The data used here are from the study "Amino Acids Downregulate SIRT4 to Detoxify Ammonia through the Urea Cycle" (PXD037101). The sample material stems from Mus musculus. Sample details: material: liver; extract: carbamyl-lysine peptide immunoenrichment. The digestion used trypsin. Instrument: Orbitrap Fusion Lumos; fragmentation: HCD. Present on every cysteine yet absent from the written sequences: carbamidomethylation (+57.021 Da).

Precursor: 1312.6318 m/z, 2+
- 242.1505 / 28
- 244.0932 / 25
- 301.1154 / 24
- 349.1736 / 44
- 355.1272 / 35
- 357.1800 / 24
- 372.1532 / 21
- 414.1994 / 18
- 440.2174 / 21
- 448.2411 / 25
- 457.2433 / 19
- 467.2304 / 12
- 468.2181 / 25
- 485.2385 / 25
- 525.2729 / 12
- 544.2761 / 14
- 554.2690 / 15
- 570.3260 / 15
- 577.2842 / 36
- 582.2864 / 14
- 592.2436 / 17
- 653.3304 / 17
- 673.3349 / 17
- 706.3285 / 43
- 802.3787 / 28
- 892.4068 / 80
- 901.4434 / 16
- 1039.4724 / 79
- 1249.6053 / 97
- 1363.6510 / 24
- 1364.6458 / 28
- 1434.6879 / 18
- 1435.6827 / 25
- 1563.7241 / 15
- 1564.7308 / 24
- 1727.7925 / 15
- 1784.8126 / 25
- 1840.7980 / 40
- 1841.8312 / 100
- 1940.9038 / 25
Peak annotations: 349.1736 (y3); 448.2411 (y4); 577.2842 (y5); 706.3285 (y6); 892.4068 (y7); 1039.4724 (y8); 1249.6053 (y10); 1363.6510 (y11); 1434.6879 (y12); 1563.7241 (y13); 242.1505 (b2); 414.1994 (b4); 485.2385 (b5); 467.2304 (b5-H2O); 468.2181 (b5-NH3); 457.2433 (a5); 244.0932 (GDA internal); 301.1154 (QGD internal); 357.1800 (GDAL internal); 372.1532 (QGDA internal); 592.2436 (FWEE internal); 673.3349 (PIFWE internal); 802.3787 (PIFWEE internal); 1364.6458 (y11 isotope); 1435.6827 (y12 isotope); 1564.7308 (y13 isotope)
Match: LQGDALSVGGYEANPIFWEEVSDK, confident, 99%
Molecular formula: C118H174N28O40
Precursor mass error: +1.8 ppm
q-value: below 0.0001
Observed mass: 2623.249 Da